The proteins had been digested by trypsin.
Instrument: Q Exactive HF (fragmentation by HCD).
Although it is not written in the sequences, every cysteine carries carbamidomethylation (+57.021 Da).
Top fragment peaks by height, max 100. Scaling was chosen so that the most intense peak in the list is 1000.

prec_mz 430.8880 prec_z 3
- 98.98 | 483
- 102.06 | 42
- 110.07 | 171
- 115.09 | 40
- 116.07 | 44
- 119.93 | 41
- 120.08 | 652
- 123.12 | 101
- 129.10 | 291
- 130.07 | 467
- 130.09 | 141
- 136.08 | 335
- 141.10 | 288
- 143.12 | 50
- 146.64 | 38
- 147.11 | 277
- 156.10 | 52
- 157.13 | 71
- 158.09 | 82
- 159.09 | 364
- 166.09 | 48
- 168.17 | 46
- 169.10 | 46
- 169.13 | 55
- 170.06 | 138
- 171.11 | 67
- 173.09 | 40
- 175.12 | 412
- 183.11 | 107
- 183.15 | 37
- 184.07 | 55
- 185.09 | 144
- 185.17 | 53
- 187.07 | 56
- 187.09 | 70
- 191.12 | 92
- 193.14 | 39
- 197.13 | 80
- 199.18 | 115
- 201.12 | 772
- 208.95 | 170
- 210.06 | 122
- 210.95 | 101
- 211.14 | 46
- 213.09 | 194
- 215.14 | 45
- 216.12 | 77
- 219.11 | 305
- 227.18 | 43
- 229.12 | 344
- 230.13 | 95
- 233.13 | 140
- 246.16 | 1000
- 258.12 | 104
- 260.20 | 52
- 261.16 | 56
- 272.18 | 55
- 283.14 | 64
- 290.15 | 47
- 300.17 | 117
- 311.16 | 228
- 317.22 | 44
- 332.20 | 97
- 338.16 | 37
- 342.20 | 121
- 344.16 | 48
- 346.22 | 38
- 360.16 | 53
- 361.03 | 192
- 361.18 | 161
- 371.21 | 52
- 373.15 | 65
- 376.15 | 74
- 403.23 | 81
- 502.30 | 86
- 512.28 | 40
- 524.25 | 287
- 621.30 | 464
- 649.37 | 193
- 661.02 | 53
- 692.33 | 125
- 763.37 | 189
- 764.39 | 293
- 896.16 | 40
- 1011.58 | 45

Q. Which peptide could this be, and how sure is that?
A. DLLWAAPYDAR
Assignment confidence: confident

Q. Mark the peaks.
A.
136.08  imm(Y)
158.09  y1-NH3
159.09  imm(W)
175.12  y1
201.12  a2
229.12  b2
246.16  y2
311.16  y5(2+)
338.16  y6-NH3(2+)
342.20  b3
344.16  y3-NH3
361.18  y3
371.21  LWA internal
376.15  PYD internal
524.25  y4
621.30  y5
692.33  y6
763.37  y7

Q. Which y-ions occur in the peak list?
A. y1, y2, y3, y4, y5, y6 and y7.

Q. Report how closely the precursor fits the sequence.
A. The theoretical value, m/z 430.8874, yields a relative error of +1.3 ppm.